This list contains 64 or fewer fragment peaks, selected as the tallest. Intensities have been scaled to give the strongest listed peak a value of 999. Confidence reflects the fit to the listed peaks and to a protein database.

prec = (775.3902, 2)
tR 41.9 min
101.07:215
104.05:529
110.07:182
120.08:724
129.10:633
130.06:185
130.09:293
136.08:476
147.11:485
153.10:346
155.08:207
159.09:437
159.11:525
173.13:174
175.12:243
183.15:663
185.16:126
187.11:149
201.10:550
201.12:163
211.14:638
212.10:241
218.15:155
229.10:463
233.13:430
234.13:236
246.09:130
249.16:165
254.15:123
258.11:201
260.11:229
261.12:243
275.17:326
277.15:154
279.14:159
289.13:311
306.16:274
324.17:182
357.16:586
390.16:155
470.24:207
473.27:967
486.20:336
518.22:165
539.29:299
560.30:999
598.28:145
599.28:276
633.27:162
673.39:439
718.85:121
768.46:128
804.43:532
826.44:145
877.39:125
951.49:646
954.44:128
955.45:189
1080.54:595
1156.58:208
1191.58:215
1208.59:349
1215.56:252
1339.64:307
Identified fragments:
ion	m/z
y1	147.11
y2	218.15
y3	275.17
y5	473.27
y8	804.43
y9	951.49
y10	1080.54
y11	1208.59
y12	1339.64
y13²⁺	718.85
b2	211.14
b4	470.24
b5	599.28
y1-H2O	129.10
y1-NH3	130.09
y2-NH3	201.12
y11-NH3	1191.58
b3-H2O	324.17
a2	183.15
internal-PM-CO	201.10
internal-PM	229.10
internal-QE	258.11
internal-MQ	260.11
internal-PMQ	357.16
internal-PMQE	486.20
internal-PMQEF	633.27
imm Q	101.07
imm M	104.05
imm F	120.08
Suggested sequence: LPMQEFM(+15.99)IAPTGAK [fair, 75%] / LPMQEFMIAP(+15.99)TGAK [speculative, 25%]
Same sequence; the site is what is uncertain.
Precursor neutral mass: 1548.766 Da

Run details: Sample source (organism): Prorocentrum donghaiense. Experimental condition: material: cells (field phytoplankton); setting: coastal sea, dinoflagellate bloom area; extract: tryptic peptides, high-pH reversed-phase fraction. Enzymatic digestion was performed using trypsin. Instrument = Q Exactive HF; fragmentation = HCD.